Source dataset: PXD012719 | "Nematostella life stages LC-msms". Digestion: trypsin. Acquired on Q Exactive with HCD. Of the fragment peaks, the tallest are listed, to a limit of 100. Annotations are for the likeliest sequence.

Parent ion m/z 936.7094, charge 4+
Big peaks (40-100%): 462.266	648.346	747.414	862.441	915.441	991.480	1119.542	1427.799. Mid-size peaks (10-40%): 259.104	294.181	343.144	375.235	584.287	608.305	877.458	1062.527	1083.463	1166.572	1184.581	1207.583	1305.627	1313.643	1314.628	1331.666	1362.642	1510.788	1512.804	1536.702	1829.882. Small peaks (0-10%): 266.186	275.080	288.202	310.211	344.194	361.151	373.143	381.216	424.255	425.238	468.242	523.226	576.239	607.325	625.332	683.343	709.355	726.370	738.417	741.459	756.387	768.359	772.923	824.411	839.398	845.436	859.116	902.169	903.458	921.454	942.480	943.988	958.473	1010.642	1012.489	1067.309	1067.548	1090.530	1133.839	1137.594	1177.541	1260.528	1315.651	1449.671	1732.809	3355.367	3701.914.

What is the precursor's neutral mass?
3742.808 Da, found by subtracting 1.00728 from the m/z and multiplying the difference by 4.

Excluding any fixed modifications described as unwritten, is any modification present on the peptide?
Yes. Reportable: carbamidomethylation on C19.

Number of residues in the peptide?
The peptide is 36 residues long.

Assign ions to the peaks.
288.202 -> y2 | 375.235 -> y3 | 462.266 -> y4 | 648.346 -> y5 | 747.414 -> y6 | 862.441 -> y7 | 991.480 -> y8 | 1062.527 -> y9 | 1119.542 -> y10 | 1305.627 -> y11 | 1362.642 -> y12 | 1449.671 -> y13 | 1536.702 -> y14 | 1732.809 -> y16 | 1829.882 -> y17 | 915.441 -> y17^2+ | 259.104 -> b3 | 625.332 -> b7 | 738.417 -> b8 | 1184.581 -> b13 | 1331.666 -> b14 | 607.325 -> b7-H2O | 608.305 -> b7-NH3 | 1166.572 -> b13-H2O | 1313.643 -> b14-H2O | 1314.628 -> b14-NH3 | 275.080 -> internal NC[Carbamidomethyl] | 294.181 -> internal PPV | 310.211 -> internal PVL | 344.194 -> internal FPV | 361.151 -> internal WSS | 381.216 -> internal PPVS | 424.255 -> internal PVIN | 468.242 -> internal PPVSS | 584.287 -> internal PVINC[Carbamidomethyl]

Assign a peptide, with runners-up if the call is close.
SNGLGPVLSGNTSFPVINC[Carbamidomethyl]PPVSSGWGAEDVWSSLR, probability 99%